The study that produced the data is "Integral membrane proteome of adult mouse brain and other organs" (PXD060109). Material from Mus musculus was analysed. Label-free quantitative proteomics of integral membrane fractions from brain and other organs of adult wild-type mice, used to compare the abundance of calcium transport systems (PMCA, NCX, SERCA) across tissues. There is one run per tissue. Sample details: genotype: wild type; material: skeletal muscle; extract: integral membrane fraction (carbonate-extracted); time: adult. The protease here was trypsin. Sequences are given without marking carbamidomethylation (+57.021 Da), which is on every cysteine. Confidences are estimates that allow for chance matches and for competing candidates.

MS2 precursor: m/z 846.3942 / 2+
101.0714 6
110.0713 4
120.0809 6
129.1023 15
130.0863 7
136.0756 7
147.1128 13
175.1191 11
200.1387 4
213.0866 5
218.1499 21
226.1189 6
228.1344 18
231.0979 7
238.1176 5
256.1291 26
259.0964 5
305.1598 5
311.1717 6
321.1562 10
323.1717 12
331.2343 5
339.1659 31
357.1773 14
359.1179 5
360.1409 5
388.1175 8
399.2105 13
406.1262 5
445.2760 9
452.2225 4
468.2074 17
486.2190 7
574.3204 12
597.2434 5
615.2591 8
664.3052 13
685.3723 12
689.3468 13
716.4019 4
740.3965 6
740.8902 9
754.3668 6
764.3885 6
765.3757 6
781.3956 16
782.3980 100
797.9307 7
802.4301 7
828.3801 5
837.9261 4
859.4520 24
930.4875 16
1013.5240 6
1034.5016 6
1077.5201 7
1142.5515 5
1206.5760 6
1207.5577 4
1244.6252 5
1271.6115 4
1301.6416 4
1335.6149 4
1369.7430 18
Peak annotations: y1 +K 147.11 | y2 +A 218.15 | y3 +I 331.23 | y4 +N 445.28 | y5 +E 574.32 | y6 +D 689.35 | y7 +L 802.43 | y8 +G 859.45 | y9 +A 930.49 | y10 +M[Oxidation] 1077.52 | y11 +E 1206.58 | y12 +E 1335.61 | b2 +[Formyl]-NL 256.13 | b3 +T 357.18 | b4 +E 486.22 | b5 +E 615.26 | y1-18 129.10 | y1-17 130.09 | y2-18 200.14 | y10-64 1013.52 | y12-64 1271.61 | b2-18 238.12 | b3-18 339.17 | b4-18 468.21 | a2 228.13 | internal-TE-18 213.09 | internal-TE 231.10 | internal-DEN 359.12 | internal-TEE 360.14 | internal-EEM[Oxidation]-18 388.12 | internal-EEM[Oxidation] 406.13
Possible sequences:
* [Formyl]-NLTEEM[Oxidation]AGLDENIAK (85%)
Cleavages seen: 13 of 14; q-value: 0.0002; Observed mass: 1690.774 Da; Order not fixed by the main ion series: N1-L2